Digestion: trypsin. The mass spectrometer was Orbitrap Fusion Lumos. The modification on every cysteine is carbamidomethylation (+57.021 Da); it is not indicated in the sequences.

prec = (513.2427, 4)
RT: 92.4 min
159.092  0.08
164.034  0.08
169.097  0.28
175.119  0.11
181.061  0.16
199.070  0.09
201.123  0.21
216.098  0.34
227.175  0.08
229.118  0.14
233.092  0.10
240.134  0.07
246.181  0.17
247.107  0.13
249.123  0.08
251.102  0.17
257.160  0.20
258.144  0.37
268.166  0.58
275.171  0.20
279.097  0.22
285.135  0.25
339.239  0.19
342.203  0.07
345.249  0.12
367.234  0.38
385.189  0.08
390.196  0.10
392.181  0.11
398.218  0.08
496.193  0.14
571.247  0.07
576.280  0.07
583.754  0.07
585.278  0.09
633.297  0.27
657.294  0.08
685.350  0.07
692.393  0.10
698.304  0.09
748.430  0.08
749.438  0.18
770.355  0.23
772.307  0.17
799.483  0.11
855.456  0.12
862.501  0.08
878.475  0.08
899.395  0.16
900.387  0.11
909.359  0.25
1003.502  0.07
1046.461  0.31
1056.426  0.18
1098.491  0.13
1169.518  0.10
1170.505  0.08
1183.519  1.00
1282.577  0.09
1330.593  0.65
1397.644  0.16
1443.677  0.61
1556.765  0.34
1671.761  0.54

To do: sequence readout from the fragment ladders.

The neutral mass is 2048.942 Da for the 4+ precursor at m/z 513.2427.

The y-ion series, read from the C-terminus, with a start of 19.018 (water plus a proton):
y2 275.171: +256.153 = perhaps K + Q (order unknown)
y3 390.196: +115.025 = D
y4 576.280: +186.084 = W
y5 633.297: +57.017 = G
y6 770.355: +137.058 = H
y7 899.395: +129.040 = E
y8 1046.461: +147.066 = F
y9 1183.519: +137.058 = H
y10 1330.593: +147.074 = F
y11 1443.677: +113.084 = L/I
y12 1556.765: +113.088 = L/I
Subtract the last y ion from the whole peptide (MH+): 493.18 = an unresolved gap

Partial sequence: [493.18]LLFHFEHGWD[256.153]. Any L could be I.

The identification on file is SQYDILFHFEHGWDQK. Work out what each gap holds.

- SQYD: calculated 493.181, observed 493.18
- QK: calculated 256.154, observed 256.153
Whole peptide: calculated 2048.938 Da, measured 2048.942.

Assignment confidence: 0.99
Assignments: 159.092 = W immonium, 199.070 = b2-NH3, 201.123 = internal DI-CO, 216.098 = b2, 227.175 = internal IL, 229.118 = internal DI, 251.102 = internal YD-CO, 257.160 = y2-H2O, 258.144 = y2-NH3, 275.171 = y2, 279.097 = internal YD, 285.135 = internal FH, 342.203 = internal DIL, 390.196 = y3, 392.181 = internal YDI, 398.218 = internal LFH, 496.193 = internal HGWD, 576.280 = y4, 583.754 = y9-NH3 2+, 633.297 = y5, 657.294 = y10-NH3 2+, 770.355 = y6, 899.395 = y7, 1046.461 = y8, 1183.519 = y9, 1330.593 = y10, 1443.677 = y11, 1556.765 = y12